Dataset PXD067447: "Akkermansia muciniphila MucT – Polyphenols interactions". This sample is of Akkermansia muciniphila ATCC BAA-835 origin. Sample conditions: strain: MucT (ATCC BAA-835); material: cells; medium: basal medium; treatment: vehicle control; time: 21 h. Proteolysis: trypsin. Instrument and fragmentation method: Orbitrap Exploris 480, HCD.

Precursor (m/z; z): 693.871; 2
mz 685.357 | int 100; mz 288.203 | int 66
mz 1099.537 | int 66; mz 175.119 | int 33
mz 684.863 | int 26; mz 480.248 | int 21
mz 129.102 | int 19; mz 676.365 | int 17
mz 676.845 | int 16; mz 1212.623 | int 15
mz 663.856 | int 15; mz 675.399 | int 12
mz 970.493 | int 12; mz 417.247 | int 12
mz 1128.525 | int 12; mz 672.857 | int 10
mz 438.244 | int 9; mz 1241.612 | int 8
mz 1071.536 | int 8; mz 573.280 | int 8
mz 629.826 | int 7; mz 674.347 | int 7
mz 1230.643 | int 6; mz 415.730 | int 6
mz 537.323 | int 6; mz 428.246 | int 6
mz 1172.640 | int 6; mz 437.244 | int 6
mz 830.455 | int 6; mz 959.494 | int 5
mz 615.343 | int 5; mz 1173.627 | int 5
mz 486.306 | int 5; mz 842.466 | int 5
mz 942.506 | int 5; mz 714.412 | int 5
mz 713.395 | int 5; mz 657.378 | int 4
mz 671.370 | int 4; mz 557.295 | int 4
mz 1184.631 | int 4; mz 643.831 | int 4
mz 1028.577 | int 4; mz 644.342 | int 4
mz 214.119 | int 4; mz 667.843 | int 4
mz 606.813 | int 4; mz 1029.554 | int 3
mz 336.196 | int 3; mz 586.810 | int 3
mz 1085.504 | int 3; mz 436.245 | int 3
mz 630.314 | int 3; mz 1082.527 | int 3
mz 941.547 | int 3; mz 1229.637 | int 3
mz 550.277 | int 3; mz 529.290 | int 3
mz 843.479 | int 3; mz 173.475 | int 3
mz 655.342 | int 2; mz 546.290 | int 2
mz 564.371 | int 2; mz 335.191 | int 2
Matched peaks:
m/z 175.119: y1 +R
m/z 288.203: y2 +L
m/z 417.247: y3 +E
m/z 546.290: y4 +E
m/z 674.347: y5 +Q
m/z 830.455: y6 +R
m/z 415.730: y6 2+
m/z 959.494: y7 +E
m/z 480.248: y7 2+
m/z 573.280: y9 2+ +GE
m/z 629.826: y10 2+ +L
m/z 428.246: b4
m/z 557.295: b5 +E
m/z 713.395: b6 +R
m/z 970.493: b8 +QE
m/z 1099.537: b9 +E
m/z 550.277: b9 2+
m/z 1212.623: b10 +L
m/z 606.813: b10 2+
m/z 1128.525: y9-NH3
m/z 1241.612: y10-NH3
m/z 1082.527: b9-NH3
m/z 942.506: a8
m/z 1071.536: a9
m/z 1184.631: a10
m/z 684.863: parent-H2O 2+
m/z 685.357: parent-NH3 2+
Leading candidate: KLGEERQEELR
Confidence: near certain
Lower-ranked matches: -
Modified residues: none | Chemical formula: C57H99N19O21 | Monoisotopic mass: 1385.7263 Da | Intensity explained: 68% | Bonds covered: 9 of 10 | Protein: Translation initiation factor IF-2 (infB, B2UQQ3) | Protein's organism: Akkermansia muciniphila | Order not fixed by the main ion series: G3-E4
Apparently also in the isolation window: VNGSSVQVEGPKGK/2 at m/z 693.37, with b2 214.119, y5 486.306, y6 615.343, y7 714.412, y9 941.547, y10 1028.577